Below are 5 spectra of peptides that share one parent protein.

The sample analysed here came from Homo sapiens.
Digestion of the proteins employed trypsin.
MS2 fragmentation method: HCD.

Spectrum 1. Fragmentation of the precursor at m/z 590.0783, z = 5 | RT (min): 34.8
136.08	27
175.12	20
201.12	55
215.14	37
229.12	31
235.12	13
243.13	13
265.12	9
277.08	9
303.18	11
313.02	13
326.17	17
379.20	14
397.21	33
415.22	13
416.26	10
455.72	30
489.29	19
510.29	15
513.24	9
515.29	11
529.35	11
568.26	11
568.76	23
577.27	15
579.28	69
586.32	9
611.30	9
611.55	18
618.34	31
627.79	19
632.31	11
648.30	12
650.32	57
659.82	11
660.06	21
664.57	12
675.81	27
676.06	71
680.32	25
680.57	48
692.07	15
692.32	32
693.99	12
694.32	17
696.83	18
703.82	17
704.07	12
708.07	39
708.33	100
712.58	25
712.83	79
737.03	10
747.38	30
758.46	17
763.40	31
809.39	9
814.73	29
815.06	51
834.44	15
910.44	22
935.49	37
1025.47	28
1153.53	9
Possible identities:
* VEEM[Oxidation]PHKPQKDEDLTQDYEEWKR, 0.99
Fragment assignments: 136.08 is Imm-Y | 175.12 is y1 | 201.12 is a2 | 229.12 is b2 | 455.72 is y6²⁺ | 489.29 is y3 | 513.24 is y7²⁺ | 568.26 is y8-H2O²⁺ | 568.76 is y8-NH3²⁺ | 577.27 is y8²⁺ | 618.34 is y4 | 627.79 is y9²⁺ | 675.81 is y10-NH3²⁺ | 693.99 is y16³⁺ | 694.32 is y16³⁺+i | 747.38 is y5 | 814.73 is y19³⁺ | 815.06 is y19³⁺+i | 910.44 is y6 | 1025.47 is y7 | 1153.53 is y8

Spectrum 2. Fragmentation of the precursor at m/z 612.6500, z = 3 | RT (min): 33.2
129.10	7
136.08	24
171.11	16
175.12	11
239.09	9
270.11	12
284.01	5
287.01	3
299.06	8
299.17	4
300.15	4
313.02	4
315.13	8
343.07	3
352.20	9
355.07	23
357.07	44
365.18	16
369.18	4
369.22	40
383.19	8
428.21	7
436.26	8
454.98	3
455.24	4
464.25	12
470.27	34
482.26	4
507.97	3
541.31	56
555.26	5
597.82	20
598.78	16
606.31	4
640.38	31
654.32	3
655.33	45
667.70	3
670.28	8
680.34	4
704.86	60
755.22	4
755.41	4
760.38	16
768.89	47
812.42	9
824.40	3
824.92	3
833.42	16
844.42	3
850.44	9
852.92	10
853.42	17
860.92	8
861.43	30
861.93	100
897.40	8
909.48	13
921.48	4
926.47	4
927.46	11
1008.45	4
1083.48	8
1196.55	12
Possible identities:
* IGQ[Deamidated]QVDREPGDVATPPR, 0.95
Fragment assignments: 171.11 is b2 | 175.12 is y1 | 270.11 is int(PGD) | 300.15 is b3 | 315.13 is int(GQ[Deamidated]Q) | 352.20 is y3-NH3 | 369.22 is y3 | 428.21 is b4 | 455.24 is y9²⁺ | 470.27 is y4 | 541.31 is y5 | 597.82 is y11²⁺ | 598.78 is b11²⁺ | 640.38 is y6 | 655.33 is y12²⁺ | 704.86 is y13²⁺ | 755.41 is y7 | 760.38 is y14-NH3²⁺ | 768.89 is y14²⁺ | 812.42 is y8 | 824.40 is y15-H2O²⁺ | 833.42 is y15²⁺ | 852.92 is y16-H2O²⁺ | 853.42 is y16-H2O²⁺+i | 861.93 is y16²⁺ | 909.48 is y9 | 1196.55 is b11

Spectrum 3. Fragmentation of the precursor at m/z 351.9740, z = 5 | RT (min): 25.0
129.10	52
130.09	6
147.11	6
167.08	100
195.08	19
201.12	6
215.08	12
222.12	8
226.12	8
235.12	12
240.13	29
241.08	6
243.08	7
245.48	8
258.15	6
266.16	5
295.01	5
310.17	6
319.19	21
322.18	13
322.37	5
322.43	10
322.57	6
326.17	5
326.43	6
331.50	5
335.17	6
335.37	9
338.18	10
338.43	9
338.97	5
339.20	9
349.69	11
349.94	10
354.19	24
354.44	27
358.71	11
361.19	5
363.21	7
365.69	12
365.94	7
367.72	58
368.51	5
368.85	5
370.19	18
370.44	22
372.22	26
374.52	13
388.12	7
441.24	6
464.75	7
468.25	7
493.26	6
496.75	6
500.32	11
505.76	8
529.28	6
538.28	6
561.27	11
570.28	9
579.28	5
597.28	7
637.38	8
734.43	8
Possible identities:
* EMEKVEEM[Oxidation]PHKPQK, 0.99
Fragment assignments: 129.10 is y1-H2O | 130.09 is y1-NH3 | 147.11 is y1 | 243.08 is b2-H2O | 245.48 is y6³⁺ | 258.15 is y2-NH3 | 319.19 is y5²⁺ | 363.21 is int(PHK) | 367.72 is y6²⁺ | 372.22 is y3 | 441.24 is y7²⁺ | 496.75 is y8-H2O²⁺ | 500.32 is y4 | 505.76 is y8²⁺ | 538.28 is y9-CH4SO²⁺ | 561.27 is y9-H2O²⁺ | 570.28 is y9²⁺ | 637.38 is y5 | 734.43 is y6

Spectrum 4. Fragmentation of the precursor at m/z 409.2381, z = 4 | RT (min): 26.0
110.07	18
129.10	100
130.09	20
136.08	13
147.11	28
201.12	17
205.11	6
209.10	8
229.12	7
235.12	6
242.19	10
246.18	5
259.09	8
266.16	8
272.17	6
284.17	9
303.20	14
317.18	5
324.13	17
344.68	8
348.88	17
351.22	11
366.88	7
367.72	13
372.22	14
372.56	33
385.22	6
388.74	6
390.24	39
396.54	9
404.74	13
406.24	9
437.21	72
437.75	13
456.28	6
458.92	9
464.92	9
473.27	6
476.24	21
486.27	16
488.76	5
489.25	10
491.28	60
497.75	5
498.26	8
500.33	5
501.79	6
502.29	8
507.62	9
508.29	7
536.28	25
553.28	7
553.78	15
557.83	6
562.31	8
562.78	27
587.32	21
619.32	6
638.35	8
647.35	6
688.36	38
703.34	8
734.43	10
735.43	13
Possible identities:
* LKVDKNKM[Oxidation]VATSGVK, 0.99
Fragment assignments: 129.10 is y1-H2O | 130.09 is y1-NH3 | 147.11 is y1 | 242.19 is b2 | 246.18 is y2 | 303.20 is y3 | 372.22 is y4-H2O | 390.24 is y4 | 404.74 is p-H2O⁴⁺ | 456.28 is b4 | 464.92 is y13³⁺ | 473.27 is y5-H2O | 486.27 is int(DKNK) | 491.28 is y5 | 507.62 is y14³⁺ | 647.35 is y12²⁺ | 688.36 is y13-NH3²⁺

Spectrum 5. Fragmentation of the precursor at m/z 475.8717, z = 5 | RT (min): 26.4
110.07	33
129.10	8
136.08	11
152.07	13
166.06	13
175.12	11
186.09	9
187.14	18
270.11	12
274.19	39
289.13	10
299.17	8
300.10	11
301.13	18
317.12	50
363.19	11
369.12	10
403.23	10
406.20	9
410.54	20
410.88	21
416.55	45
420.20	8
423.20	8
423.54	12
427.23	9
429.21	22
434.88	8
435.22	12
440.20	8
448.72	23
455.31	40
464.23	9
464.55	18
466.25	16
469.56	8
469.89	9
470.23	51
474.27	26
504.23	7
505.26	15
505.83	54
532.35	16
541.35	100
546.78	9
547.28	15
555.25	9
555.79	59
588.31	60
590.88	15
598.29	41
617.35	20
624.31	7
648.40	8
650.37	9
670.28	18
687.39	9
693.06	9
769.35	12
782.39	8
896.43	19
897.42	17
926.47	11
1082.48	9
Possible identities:
* IGQQVDREPGDVATPPRKRKK, 0.99
Fragment assignments: 129.10 is y1-H2O | 270.11 is int(PGD) | 299.17 is b3 | 427.23 is b4 | 455.31 is y7²⁺ | 505.83 is y8²⁺ | 532.35 is y9-H2O²⁺ | 541.35 is y9²⁺ | 590.88 is y10²⁺ | 598.29 is b11²⁺ | 617.35 is y16³⁺ | 648.40 is y11²⁺ | 650.37 is y17³⁺ | 693.06 is y18³⁺ | 782.39 is b15²⁺ | 926.47 is b8

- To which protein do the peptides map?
  Origin recognition complex subunit 6 (ORC6, Q9Y5N6).

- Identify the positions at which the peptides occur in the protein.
  LKVDKNKMVATSGVK (154-168), IGQQVDREPGDVATPPR (182-198), IGQQVDREPGDVATPPRKRKK (182-202), EMEKVEEMPHKPQK (211-224), VEEMPHKPQKDEDLTQDYEEWKR (215-237).

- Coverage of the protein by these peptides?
  63 of 252 residues covered (25%).